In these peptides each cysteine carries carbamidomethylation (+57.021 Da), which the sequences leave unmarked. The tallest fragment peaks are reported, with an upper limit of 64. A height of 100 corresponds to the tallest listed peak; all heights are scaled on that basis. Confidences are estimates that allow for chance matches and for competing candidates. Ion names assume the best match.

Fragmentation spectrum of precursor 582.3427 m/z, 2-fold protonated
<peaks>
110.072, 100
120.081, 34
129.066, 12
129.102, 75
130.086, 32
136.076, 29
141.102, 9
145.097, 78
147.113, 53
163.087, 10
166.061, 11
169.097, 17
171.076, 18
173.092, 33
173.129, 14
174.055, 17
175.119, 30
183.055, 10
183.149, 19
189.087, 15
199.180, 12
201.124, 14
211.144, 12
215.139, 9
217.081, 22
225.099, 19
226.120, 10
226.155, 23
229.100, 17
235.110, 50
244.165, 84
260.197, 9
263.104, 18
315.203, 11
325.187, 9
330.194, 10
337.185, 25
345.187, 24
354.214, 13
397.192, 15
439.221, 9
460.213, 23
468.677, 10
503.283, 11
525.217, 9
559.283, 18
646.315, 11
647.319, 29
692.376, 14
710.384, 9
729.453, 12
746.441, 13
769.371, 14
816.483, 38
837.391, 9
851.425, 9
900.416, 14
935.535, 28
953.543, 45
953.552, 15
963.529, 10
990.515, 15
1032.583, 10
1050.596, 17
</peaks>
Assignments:
147.113,y1 +K
244.165,y2 +P
315.203,y3 +A
503.283,y5 +ST
729.453,y7 +LI
816.483,y8 +S
953.543,y9 +H
1050.596,y10 +P
211.144,b2 +LP
129.102,y1-H2O
130.086,y1-NH3
226.155,y2-H2O
935.535,y9-H2O
1032.583,y10-H2O
330.194,b3-H2O
183.149,a2
110.072,Imm-H
Candidate peptides:
1) LPHSLISTAPK, 0.99
Chemical formula: C53H90N14O15
Calculated monoisotopic mass: 1162.6710 Da
Error: -0.1 ppm
Bonds covered: 8 of 10
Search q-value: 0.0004
Taxon: Spodoptera frugiperda
Precursor neutral mass: 1162.671 Da

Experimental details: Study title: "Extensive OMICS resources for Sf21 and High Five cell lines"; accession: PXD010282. The study covers Spodoptera frugiperda and Trichoplusia ni. Experimental condition: strain: Sf21; material: cells; extract: tryptic peptides, high pH reversed-phase prefractionated; method: MaxQuant Andromeda peak list, HCD FTMS. The proteins were cleaved with trypsin. These are deconvoluted peaks, so an ion of higher charge, the precursor included, can appear at its 1+ m/z.